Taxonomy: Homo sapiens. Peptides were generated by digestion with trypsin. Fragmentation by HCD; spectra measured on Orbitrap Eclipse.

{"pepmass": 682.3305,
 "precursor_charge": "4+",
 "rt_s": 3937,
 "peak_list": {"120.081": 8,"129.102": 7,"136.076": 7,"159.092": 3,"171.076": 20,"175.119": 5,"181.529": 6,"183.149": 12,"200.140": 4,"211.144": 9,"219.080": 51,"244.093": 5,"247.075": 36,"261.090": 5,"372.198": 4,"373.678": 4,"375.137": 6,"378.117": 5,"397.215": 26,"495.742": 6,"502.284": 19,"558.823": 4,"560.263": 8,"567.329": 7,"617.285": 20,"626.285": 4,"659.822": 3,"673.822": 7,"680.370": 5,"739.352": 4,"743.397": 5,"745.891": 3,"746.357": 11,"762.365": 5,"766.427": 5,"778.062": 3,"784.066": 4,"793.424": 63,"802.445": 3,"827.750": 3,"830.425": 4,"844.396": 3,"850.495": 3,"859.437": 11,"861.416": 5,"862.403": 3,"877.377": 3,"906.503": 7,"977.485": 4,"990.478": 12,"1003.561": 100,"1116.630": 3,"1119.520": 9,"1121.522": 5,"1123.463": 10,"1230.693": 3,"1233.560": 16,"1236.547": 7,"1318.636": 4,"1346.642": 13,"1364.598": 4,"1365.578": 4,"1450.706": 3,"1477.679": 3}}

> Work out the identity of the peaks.
- y1 +R, 175.12
- y4 +YTK, 567.33
- y6 +PE, 793.42
- y6 2+, 397.22
- y7 +L, 906.50
- y8 +P, 1003.56
- y8 2+, 502.28
- y9 +L, 1116.63
- y9 2+, 558.82
- y10 +N, 1230.69
- y11 2+ +E, 680.37
- y12 2+ +M, 745.89
- y13 2+ +L, 802.45
- b2 +DM, 247.08
- b3 +M, 378.12
- b9, 1123.46
- b10 +L, 1236.55
- a2, 219.08
- internal-LP-CO, 183.15
- internal-LP, 211.14
- internal-EN, 244.09
- internal-ME, 261.09
- internal-MEN, 375.14
- imm. F, 120.08
- imm. Y, 136.08

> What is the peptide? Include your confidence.
DMMPTRFEDLMENLPLPEYTKR
Match confidence: 0.99

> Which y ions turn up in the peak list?
y1, y4, y6, y7, y8, y9, y10, y11, y12 and y13.